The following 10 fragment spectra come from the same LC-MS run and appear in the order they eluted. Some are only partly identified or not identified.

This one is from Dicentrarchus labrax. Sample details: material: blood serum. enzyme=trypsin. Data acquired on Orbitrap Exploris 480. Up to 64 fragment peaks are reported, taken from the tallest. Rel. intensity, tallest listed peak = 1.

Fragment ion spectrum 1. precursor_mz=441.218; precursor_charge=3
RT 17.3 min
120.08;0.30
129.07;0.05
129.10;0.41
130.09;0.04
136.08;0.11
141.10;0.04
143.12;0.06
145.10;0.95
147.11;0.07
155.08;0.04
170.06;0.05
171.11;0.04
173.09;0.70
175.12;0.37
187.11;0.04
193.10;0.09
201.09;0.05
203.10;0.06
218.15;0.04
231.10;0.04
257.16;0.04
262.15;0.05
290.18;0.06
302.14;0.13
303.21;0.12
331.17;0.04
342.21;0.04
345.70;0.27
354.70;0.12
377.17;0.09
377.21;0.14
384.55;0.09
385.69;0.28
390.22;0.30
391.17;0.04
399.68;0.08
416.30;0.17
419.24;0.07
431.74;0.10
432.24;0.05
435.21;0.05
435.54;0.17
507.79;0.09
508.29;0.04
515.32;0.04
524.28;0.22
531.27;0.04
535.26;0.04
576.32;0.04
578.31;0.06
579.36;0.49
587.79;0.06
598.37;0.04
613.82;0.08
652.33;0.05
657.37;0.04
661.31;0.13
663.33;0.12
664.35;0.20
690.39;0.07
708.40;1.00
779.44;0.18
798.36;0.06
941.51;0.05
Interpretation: FNRENHFTTR 0.99
Peak annotations:
120.08;0.30 imm(F)
129.07;0.05 none
129.10;0.41 none
130.09;0.04 none
136.08;0.11 none
141.10;0.04 none
143.12;0.06 none
145.10;0.95 none
147.11;0.07 none
155.08;0.04 none
170.06;0.05 none
171.11;0.04 none
173.09;0.70 none
175.12;0.37 y1
187.11;0.04 none
193.10;0.09 none
201.09;0.05 none
203.10;0.06 none
218.15;0.04 none
231.10;0.04 none
257.16;0.04 none
262.15;0.05 none
290.18;0.06 none
302.14;0.13 none
303.21;0.12 none
331.17;0.04 y5(2+)
342.21;0.04 none
345.70;0.27 none
354.70;0.12 none
377.17;0.09 none
377.21;0.14 y3
384.55;0.09 none
385.69;0.28 none
390.22;0.30 a3
391.17;0.04 b6-NH3(2+)
399.68;0.08 b6(2+)
416.30;0.17 none
419.24;0.07 none
431.74;0.10 none
432.24;0.05 none
435.21;0.05 p-H2O(3+)
435.54;0.17 p-NH3(3+)
507.79;0.09 none
508.29;0.04 none
515.32;0.04 none
524.28;0.22 y4
531.27;0.04 none
535.26;0.04 none
576.32;0.04 none
578.31;0.06 none
579.36;0.49 none
587.79;0.06 y9(2+)
598.37;0.04 none
613.82;0.08 none
652.33;0.05 none
657.37;0.04 none
661.31;0.13 b5
663.33;0.12 none
664.35;0.20 none
690.39;0.07 none
708.40;1.00 none
779.44;0.18 none
798.36;0.06 b6
941.51;0.05 none

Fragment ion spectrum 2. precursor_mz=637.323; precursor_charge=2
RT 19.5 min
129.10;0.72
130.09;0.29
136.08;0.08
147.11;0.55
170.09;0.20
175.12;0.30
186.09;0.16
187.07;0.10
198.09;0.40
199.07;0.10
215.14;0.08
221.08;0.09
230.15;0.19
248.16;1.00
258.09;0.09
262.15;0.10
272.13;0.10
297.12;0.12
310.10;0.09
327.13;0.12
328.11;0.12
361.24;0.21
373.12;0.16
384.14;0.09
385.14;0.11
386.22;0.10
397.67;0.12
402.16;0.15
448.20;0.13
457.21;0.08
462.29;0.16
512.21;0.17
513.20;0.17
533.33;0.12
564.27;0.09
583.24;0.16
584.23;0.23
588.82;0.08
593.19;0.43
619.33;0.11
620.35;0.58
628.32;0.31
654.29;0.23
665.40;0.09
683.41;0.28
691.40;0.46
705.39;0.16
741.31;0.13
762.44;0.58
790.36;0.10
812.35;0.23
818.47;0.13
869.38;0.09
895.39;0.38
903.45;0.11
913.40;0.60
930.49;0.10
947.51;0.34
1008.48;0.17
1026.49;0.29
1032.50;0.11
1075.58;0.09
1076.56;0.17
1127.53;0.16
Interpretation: QS(-18.01)EGQAASATITK 0.75 / QSE(-18.01)GQAASATITK 0.10
These differ only in where the modification sits.
Peak annotations, taking the likeliest candidate:
129.10;0.72 y1-H2O
130.09;0.29 y1-NH3
136.08;0.08 none
147.11;0.55 y1
170.09;0.20 a2
175.12;0.30 none
186.09;0.16 int. GQ
187.07;0.10 int. EG
198.09;0.40 b2
199.07;0.10 int. S(-18.01)E
215.14;0.08 int. TI
221.08;0.09 none
230.15;0.19 y2-H2O
248.16;1.00 y2
258.09;0.09 none
262.15;0.10 none
272.13;0.10 none
297.12;0.12 none
310.10;0.09 b3-NH3
327.13;0.12 b3
328.11;0.12 none
361.24;0.21 y3
373.12;0.16 none
384.14;0.09 none
385.14;0.11 none
386.22;0.10 none
397.67;0.12 none
402.16;0.15 none
448.20;0.13 none
457.21;0.08 none
462.29;0.16 y4
512.21;0.17 b5
513.20;0.17 none
533.33;0.12 y5
564.27;0.09 none
583.24;0.16 b6
584.23;0.23 none
588.82;0.08 none
593.19;0.43 none
619.33;0.11 none
620.35;0.58 y6
628.32;0.31 p-H2O(2+)
654.29;0.23 b7
665.40;0.09 none
683.41;0.28 none
691.40;0.46 y7
705.39;0.16 none
741.31;0.13 b8
762.44;0.58 y8
790.36;0.10 none
812.35;0.23 b9
818.47;0.13 none
869.38;0.09 none
895.39;0.38 b10-H2O
903.45;0.11 none
913.40;0.60 b10
930.49;0.10 y10-NH3
947.51;0.34 y10
1008.48;0.17 b11-H2O
1026.49;0.29 b11
1032.50;0.11 none
1075.58;0.09 none
1076.56;0.17 y11
1127.53;0.16 b12

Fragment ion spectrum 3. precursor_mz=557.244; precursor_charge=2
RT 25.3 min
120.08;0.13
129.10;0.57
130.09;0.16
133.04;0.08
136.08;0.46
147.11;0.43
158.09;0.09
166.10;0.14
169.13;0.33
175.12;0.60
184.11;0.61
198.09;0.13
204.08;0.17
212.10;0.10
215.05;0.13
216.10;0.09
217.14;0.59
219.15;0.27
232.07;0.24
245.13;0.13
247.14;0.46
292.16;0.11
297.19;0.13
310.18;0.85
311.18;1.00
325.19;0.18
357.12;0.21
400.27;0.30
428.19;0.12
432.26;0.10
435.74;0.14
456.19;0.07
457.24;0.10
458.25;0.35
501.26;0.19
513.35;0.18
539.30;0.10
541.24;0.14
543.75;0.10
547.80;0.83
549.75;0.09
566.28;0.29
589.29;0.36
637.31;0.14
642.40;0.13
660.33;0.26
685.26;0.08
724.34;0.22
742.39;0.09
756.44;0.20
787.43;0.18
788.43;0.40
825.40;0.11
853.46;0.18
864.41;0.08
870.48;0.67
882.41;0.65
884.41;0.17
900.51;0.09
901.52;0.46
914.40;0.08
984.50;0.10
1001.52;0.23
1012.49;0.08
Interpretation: AC(+57.02)GTSAPYMR 0.99
Peak annotations:
120.08;0.13 none
129.10;0.57 none
130.09;0.16 none
133.04;0.08 imm(C(cam))
136.08;0.46 imm(Y)
147.11;0.43 none
158.09;0.09 y1-NH3
166.10;0.14 none
169.13;0.33 none
175.12;0.60 y1
184.11;0.61 none
198.09;0.13 none
204.08;0.17 a2
212.10;0.10 none
215.05;0.13 none
216.10;0.09 none
217.14;0.59 none
219.15;0.27 none
232.07;0.24 b2
245.13;0.13 none
247.14;0.46 none
292.16;0.11 none
297.19;0.13 none
310.18;0.85 none
311.18;1.00 none
325.19;0.18 none
357.12;0.21 none
400.27;0.30 none
428.19;0.12 none
432.26;0.10 none
435.74;0.14 none
456.19;0.07 none
457.24;0.10 none
458.25;0.35 none
501.26;0.19 none
513.35;0.18 none
539.30;0.10 none
541.24;0.14 none
543.75;0.10 none
547.80;0.83 none
549.75;0.09 none
566.28;0.29 y4
589.29;0.36 none
637.31;0.14 y5
642.40;0.13 none
660.33;0.26 none
685.26;0.08 none
724.34;0.22 y6
742.39;0.09 none
756.44;0.20 none
787.43;0.18 none
788.43;0.40 none
825.40;0.11 y7
853.46;0.18 none
864.41;0.08 none
870.48;0.67 none
882.41;0.65 y8
884.41;0.17 none
900.51;0.09 none
901.52;0.46 none
914.40;0.08 none
984.50;0.10 none
1001.52;0.23 none
1012.49;0.08 none

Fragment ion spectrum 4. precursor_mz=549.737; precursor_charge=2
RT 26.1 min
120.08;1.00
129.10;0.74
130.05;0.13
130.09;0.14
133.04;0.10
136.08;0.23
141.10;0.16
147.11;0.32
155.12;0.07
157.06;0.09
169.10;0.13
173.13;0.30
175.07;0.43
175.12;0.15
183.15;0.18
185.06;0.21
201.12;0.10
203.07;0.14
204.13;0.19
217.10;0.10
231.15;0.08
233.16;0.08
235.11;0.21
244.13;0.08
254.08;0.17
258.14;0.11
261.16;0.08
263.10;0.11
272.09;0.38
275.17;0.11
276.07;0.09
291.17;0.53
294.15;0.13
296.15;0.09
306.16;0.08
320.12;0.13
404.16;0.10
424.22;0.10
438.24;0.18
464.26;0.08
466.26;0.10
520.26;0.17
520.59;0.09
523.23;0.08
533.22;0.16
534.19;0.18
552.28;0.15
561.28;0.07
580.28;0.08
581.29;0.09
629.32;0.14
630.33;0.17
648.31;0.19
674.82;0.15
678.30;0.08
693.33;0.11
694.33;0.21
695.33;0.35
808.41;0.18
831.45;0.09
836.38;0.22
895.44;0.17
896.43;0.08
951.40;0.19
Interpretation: FDGMSHNYK 0.98
Peak annotations:
120.08;1.00 imm(F)
129.10;0.74 y1-H2O
130.05;0.13 none
130.09;0.14 y1-NH3
133.04;0.10 none
136.08;0.23 imm(Y)
141.10;0.16 none
147.11;0.32 y1
155.12;0.07 none
157.06;0.09 none
169.10;0.13 none
173.13;0.30 none
175.07;0.43 none
175.12;0.15 none
183.15;0.18 none
185.06;0.21 none
201.12;0.10 none
203.07;0.14 none
204.13;0.19 none
217.10;0.10 none
231.15;0.08 none
233.16;0.08 none
235.11;0.21 a2
244.13;0.08 none
254.08;0.17 none
258.14;0.11 none
261.16;0.08 none
263.10;0.11 b2
272.09;0.38 none
275.17;0.11 none
276.07;0.09 none
291.17;0.53 none
294.15;0.13 none
296.15;0.09 none
306.16;0.08 none
320.12;0.13 b3
404.16;0.10 none
424.22;0.10 y3
438.24;0.18 none
464.26;0.08 none
466.26;0.10 none
520.26;0.17 none
520.59;0.09 none
523.23;0.08 none
533.22;0.16 none
534.19;0.18 none
552.28;0.15 none
561.28;0.07 y4
580.28;0.08 none
581.29;0.09 none
629.32;0.14 none
630.33;0.17 none
648.31;0.19 y5
674.82;0.15 none
678.30;0.08 none
693.33;0.11 none
694.33;0.21 none
695.33;0.35 none
808.41;0.18 none
831.45;0.09 none
836.38;0.22 y7
895.44;0.17 none
896.43;0.08 none
951.40;0.19 y8

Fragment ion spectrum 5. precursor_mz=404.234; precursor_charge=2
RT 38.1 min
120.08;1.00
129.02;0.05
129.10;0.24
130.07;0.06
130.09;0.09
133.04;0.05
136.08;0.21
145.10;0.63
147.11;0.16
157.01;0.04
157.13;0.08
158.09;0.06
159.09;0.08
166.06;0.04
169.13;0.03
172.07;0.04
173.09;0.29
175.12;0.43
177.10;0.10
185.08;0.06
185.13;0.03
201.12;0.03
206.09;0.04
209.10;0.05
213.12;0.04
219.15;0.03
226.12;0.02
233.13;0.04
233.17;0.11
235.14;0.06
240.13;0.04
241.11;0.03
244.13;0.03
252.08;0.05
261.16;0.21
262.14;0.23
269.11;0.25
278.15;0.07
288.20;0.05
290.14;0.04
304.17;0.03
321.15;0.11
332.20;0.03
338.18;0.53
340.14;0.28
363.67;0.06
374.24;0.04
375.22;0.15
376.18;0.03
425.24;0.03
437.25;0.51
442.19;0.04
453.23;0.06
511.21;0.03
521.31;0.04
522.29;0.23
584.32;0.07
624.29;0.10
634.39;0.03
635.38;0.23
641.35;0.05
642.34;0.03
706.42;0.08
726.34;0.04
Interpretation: TAIFIN(+0.98)K 0.98
Peak annotations:
120.08;1.00 imm(F)
129.02;0.05 none
129.10;0.24 y1-H2O
130.07;0.06 none
130.09;0.09 y1-NH3
133.04;0.05 none
136.08;0.21 none
145.10;0.63 a2
147.11;0.16 y1
157.01;0.04 none
157.13;0.08 none
158.09;0.06 none
159.09;0.08 none
166.06;0.04 none
169.13;0.03 none
172.07;0.04 none
173.09;0.29 b2
175.12;0.43 none
177.10;0.10 none
185.08;0.06 none
185.13;0.03 none
201.12;0.03 none
206.09;0.04 none
209.10;0.05 none
213.12;0.04 none
219.15;0.03 none
226.12;0.02 none
233.13;0.04 none
233.17;0.11 none
235.14;0.06 none
240.13;0.04 none
241.11;0.03 none
244.13;0.03 y2-H2O
252.08;0.05 none
261.16;0.21 none
262.14;0.23 y2
269.11;0.25 none
278.15;0.07 none
288.20;0.05 none
290.14;0.04 none
304.17;0.03 none
321.15;0.11 none
332.20;0.03 int. AIF
338.18;0.53 none
340.14;0.28 none
363.67;0.06 none
374.24;0.04 int. IFI
375.22;0.15 y3
376.18;0.03 int. FIN(+0.98)
425.24;0.03 none
437.25;0.51 none
442.19;0.04 none
453.23;0.06 none
511.21;0.03 none
521.31;0.04 none
522.29;0.23 y4
584.32;0.07 none
624.29;0.10 none
634.39;0.03 none
635.38;0.23 y5
641.35;0.05 none
642.34;0.03 none
706.42;0.08 y6
726.34;0.04 none

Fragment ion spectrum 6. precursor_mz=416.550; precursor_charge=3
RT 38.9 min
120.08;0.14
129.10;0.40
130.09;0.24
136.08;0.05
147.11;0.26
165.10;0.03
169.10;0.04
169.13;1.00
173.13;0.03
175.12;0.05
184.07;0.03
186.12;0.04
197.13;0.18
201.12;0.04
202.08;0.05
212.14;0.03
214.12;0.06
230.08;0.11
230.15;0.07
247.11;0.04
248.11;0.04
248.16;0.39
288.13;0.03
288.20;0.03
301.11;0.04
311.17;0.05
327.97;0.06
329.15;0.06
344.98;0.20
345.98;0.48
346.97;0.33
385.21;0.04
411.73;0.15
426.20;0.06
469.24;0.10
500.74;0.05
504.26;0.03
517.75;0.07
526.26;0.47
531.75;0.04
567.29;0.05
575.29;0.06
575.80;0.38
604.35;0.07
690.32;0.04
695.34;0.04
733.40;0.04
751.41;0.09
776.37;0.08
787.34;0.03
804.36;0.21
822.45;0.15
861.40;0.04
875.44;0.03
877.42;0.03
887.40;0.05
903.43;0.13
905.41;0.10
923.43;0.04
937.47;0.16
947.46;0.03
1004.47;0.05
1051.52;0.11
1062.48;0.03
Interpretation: PVNDAFRAETK 0.99
Peak annotations:
120.08;0.14 imm(F)
129.10;0.40 y1-H2O
130.09;0.24 y1-NH3
136.08;0.05 none
147.11;0.26 y1
165.10;0.03 none
169.10;0.04 none
169.13;1.00 a2
173.13;0.03 none
175.12;0.05 none
184.07;0.03 none
186.12;0.04 int. VN-CO
197.13;0.18 b2
201.12;0.04 none
202.08;0.05 int. ND-CO
212.14;0.03 none
214.12;0.06 int. VN
230.08;0.11 int. ND
230.15;0.07 y2-H2O
247.11;0.04 none
248.11;0.04 none
248.16;0.39 y2
288.13;0.03 none
288.20;0.03 none
301.11;0.04 int. NDA
311.17;0.05 b3
327.97;0.06 none
329.15;0.06 int. VND
344.98;0.20 none
345.98;0.48 none
346.97;0.33 none
385.21;0.04 none
411.73;0.15 y7(2+)
426.20;0.06 b4
469.24;0.10 y8(2+)
500.74;0.05 b9(2+)
504.26;0.03 int. FRAE
517.75;0.07 y9-NH3(2+)
526.26;0.47 y9(2+)
531.75;0.04 none
567.29;0.05 y10-NH3(2+)
575.29;0.06 none
575.80;0.38 y10(2+)
604.35;0.07 y5
690.32;0.04 none
695.34;0.04 none
733.40;0.04 y6-H2O
751.41;0.09 y6
776.37;0.08 none
787.34;0.03 none
804.36;0.21 none
822.45;0.15 y7
861.40;0.04 none
875.44;0.03 none
877.42;0.03 none
887.40;0.05 none
903.43;0.13 none
905.41;0.10 none
923.43;0.04 none
937.47;0.16 y8
947.46;0.03 none
1004.47;0.05 none
1051.52;0.11 y9
1062.48;0.03 none

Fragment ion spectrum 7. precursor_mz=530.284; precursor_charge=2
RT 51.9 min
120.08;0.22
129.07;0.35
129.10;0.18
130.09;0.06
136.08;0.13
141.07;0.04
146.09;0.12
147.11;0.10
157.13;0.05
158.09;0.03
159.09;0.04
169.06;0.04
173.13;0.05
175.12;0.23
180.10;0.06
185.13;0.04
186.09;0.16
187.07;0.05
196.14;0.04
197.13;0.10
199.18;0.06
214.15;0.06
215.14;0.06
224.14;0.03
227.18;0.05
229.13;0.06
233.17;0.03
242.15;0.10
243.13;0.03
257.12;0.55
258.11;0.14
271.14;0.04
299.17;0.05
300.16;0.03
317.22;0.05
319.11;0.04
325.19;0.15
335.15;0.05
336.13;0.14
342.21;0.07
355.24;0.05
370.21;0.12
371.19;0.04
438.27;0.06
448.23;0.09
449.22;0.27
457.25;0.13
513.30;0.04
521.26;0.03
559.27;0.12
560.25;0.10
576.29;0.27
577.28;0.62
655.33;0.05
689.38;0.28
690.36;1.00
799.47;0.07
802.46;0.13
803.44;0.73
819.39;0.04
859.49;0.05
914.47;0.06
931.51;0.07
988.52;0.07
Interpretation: AGQLLQ(+0.98)LC(+57.02)R 0.90
Peak annotations:
120.08;0.22 none
129.07;0.35 b2
129.10;0.18 none
130.09;0.06 none
136.08;0.13 none
141.07;0.04 none
146.09;0.12 none
147.11;0.10 none
157.13;0.05 none
158.09;0.03 y1-NH3
159.09;0.04 none
169.06;0.04 none
173.13;0.05 none
175.12;0.23 y1
180.10;0.06 none
185.13;0.04 none
186.09;0.16 int. GQ
187.07;0.05 none
196.14;0.04 none
197.13;0.10 none
199.18;0.06 int. LL-CO
214.15;0.06 int. QL-CO
215.14;0.06 int. LQ(+0.98)-CO
224.14;0.03 none
227.18;0.05 int. LL
229.13;0.06 a3
233.17;0.03 none
242.15;0.10 int. QL
243.13;0.03 int. LQ(+0.98)
257.12;0.55 b3
258.11;0.14 none
271.14;0.04 none
299.17;0.05 int. GQL
300.16;0.03 none
317.22;0.05 none
319.11;0.04 none
325.19;0.15 none
335.15;0.05 y2
336.13;0.14 none
342.21;0.07 a4
355.24;0.05 int. QLL
370.21;0.12 b4
371.19;0.04 none
438.27;0.06 none
448.23;0.09 y3
449.22;0.27 none
457.25;0.13 none
513.30;0.04 none
521.26;0.03 none
559.27;0.12 y4-H2O
560.25;0.10 y4-NH3
576.29;0.27 none
577.28;0.62 y4
655.33;0.05 none
689.38;0.28 none
690.36;1.00 y5
799.47;0.07 none
802.46;0.13 none
803.44;0.73 y6
819.39;0.04 none
859.49;0.05 none
914.47;0.06 y7-NH3
931.51;0.07 y7
988.52;0.07 y8

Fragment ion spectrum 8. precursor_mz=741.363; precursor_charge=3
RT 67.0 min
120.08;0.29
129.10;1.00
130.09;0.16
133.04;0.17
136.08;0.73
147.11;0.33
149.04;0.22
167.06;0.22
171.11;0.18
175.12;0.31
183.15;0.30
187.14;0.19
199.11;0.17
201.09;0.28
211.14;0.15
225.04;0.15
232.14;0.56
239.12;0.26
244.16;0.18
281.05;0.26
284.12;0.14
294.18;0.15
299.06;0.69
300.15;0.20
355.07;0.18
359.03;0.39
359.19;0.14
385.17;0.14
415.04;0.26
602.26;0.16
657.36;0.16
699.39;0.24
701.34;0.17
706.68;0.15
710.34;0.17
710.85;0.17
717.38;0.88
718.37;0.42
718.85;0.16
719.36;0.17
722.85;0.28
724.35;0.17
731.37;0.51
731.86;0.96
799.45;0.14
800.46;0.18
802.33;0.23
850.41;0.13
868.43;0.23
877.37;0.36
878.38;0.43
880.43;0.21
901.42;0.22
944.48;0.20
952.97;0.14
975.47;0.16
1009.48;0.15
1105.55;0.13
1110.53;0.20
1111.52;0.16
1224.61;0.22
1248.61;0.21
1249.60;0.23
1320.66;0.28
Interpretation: AEVVC(+57.02)NEVPLTEYPSEGLSK at M+1 0.90
Peak annotations:
120.08;0.29 none
129.10;1.00 y1-H2O
130.09;0.16 y1-NH3
133.04;0.17 imm(C(cam))
136.08;0.73 imm(Y)
147.11;0.33 y1
149.04;0.22 none
167.06;0.22 none
171.11;0.18 none
175.12;0.31 none
183.15;0.30 none
187.14;0.19 none
199.11;0.17 none
201.09;0.28 b2
211.14;0.15 none
225.04;0.15 none
232.14;0.56 none
239.12;0.26 none
244.16;0.18 none
281.05;0.26 none
284.12;0.14 none
294.18;0.15 none
299.06;0.69 none
300.15;0.20 b3
355.07;0.18 none
359.03;0.39 none
359.19;0.14 y7(2+)
385.17;0.14 none
415.04;0.26 none
602.26;0.16 none
657.36;0.16 none
699.39;0.24 none
701.34;0.17 none
706.68;0.15 none
710.34;0.17 none
710.85;0.17 none
717.38;0.88 y7
718.37;0.42 none
718.85;0.16 none
719.36;0.17 none
722.85;0.28 none
724.35;0.17 none
731.37;0.51 none
731.86;0.96 none
799.45;0.14 none
800.46;0.18 none
802.33;0.23 b7
850.41;0.13 none
868.43;0.23 none
877.37;0.36 none
878.38;0.43 none
880.43;0.21 y8
901.42;0.22 b8
944.48;0.20 none
952.97;0.14 none
975.47;0.16 none
1009.48;0.15 y9
1105.55;0.13 none
1110.53;0.20 y10
1111.52;0.16 none
1224.61;0.22 none
1248.61;0.21 none
1249.60;0.23 none
1320.66;0.28 y12

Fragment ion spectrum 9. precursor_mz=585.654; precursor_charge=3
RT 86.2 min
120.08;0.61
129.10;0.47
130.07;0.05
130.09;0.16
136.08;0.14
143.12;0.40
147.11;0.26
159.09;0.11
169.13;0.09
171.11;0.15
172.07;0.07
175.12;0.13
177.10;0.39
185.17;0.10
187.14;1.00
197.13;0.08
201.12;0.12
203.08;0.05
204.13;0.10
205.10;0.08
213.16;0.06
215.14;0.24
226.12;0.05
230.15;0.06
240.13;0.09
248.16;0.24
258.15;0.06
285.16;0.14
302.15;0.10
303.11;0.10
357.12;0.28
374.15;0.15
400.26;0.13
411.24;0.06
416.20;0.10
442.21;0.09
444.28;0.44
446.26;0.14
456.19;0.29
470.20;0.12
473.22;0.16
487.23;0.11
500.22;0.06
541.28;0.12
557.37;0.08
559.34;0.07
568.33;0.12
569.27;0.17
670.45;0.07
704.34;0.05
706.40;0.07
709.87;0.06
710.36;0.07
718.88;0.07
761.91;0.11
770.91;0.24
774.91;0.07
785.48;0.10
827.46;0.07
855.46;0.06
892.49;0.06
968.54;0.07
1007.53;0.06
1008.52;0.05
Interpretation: TLETDKIFDLLPVTK, carrying a sodium ion in place of a proton (+21.982 Da) at an undetermined site 0.90
Peak annotations:
120.08;0.61 imm(F)
129.10;0.47 y1-H2O
130.07;0.05 none
130.09;0.16 y1-NH3
136.08;0.14 none
143.12;0.40 none
147.11;0.26 y1
159.09;0.11 none
169.13;0.09 none
171.11;0.15 none
172.07;0.07 none
175.12;0.13 none
177.10;0.39 none
185.17;0.10 none
187.14;1.00 a2
197.13;0.08 b2-H2O
201.12;0.12 none
203.08;0.05 none
204.13;0.10 none
205.10;0.08 none
213.16;0.06 none
215.14;0.24 b2
226.12;0.05 none
230.15;0.06 y2-H2O
240.13;0.09 none
248.16;0.24 y2
258.15;0.06 none
285.16;0.14 none
302.15;0.10 none
303.11;0.10 none
357.12;0.28 none
374.15;0.15 none
400.26;0.13 none
411.24;0.06 none
416.20;0.10 none
442.21;0.09 none
444.28;0.44 y4
446.26;0.14 none
456.19;0.29 none
470.20;0.12 none
473.22;0.16 none
487.23;0.11 none
500.22;0.06 none
541.28;0.12 none
557.37;0.08 y5
559.34;0.07 none
568.33;0.12 none
569.27;0.17 none
670.45;0.07 y6
704.34;0.05 none
706.40;0.07 y12(2+)
709.87;0.06 none
710.36;0.07 none
718.88;0.07 none
761.91;0.11 y13-H2O(2+)
770.91;0.24 y13(2+)
774.91;0.07 none
785.48;0.10 y7
827.46;0.07 y14(2+)
855.46;0.06 none
892.49;0.06 none
968.54;0.07 none
1007.53;0.06 none
1008.52;0.05 none

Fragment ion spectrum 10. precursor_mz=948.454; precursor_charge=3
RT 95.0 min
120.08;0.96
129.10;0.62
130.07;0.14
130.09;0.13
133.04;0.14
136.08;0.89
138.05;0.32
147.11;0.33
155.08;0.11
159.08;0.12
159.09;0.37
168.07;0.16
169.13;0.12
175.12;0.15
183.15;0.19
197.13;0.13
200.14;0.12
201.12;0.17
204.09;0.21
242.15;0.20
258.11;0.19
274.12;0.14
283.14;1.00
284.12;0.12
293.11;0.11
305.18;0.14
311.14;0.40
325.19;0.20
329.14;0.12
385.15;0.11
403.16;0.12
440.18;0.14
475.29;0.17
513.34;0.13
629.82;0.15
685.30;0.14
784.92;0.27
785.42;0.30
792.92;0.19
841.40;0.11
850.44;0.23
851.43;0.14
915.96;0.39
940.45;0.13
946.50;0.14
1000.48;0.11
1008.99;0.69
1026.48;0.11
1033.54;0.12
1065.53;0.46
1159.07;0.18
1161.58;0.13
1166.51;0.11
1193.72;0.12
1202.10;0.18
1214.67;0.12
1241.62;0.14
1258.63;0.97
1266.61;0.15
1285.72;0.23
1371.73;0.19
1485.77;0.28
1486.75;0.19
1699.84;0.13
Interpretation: FYESWLWMDVNLPSQAERDGLASK at M+1 0.98
Peak annotations:
120.08;0.96 imm(F)
129.10;0.62 y1-H2O
130.07;0.14 none
130.09;0.13 y1-NH3
133.04;0.14 none
136.08;0.89 imm(Y)
138.05;0.32 none
147.11;0.33 y1
155.08;0.11 none
159.08;0.12 int. AS
159.09;0.37 imm(W)
168.07;0.16 none
169.13;0.12 none
175.12;0.15 none
183.15;0.19 none
197.13;0.13 none
200.14;0.12 none
201.12;0.17 y4-NH3(2+)
204.09;0.21 none
242.15;0.20 int. GLA
258.11;0.19 none
274.12;0.14 none
283.14;1.00 a2
284.12;0.12 none
293.11;0.11 int. YE
305.18;0.14 y3
311.14;0.40 b2
325.19;0.20 int. NLP
329.14;0.12 int. DVN
385.15;0.11 int. ESW-H2O
403.16;0.12 int. ESW
440.18;0.14 b3
475.29;0.17 y5
513.34;0.13 none
629.82;0.15 y12(2+)
685.30;0.14 none
784.92;0.27 none
785.42;0.30 none
792.92;0.19 y15(2+)
841.40;0.11 none
850.44;0.23 y16(2+)
851.43;0.14 none
915.96;0.39 y17(2+)
940.45;0.13 none
946.50;0.14 y9
1000.48;0.11 y18-NH3(2+)
1008.99;0.69 y18(2+)
1026.48;0.11 none
1033.54;0.12 none
1065.53;0.46 y19(2+)
1159.07;0.18 none
1161.58;0.13 y11
1166.51;0.11 none
1193.72;0.12 none
1202.10;0.18 y21(2+)
1214.67;0.12 none
1241.62;0.14 y12-NH3
1258.63;0.97 y12
1266.61;0.15 y22(2+)
1285.72;0.23 none
1371.73;0.19 y13
1485.77;0.28 y14
1486.75;0.19 none
1699.84;0.13 y16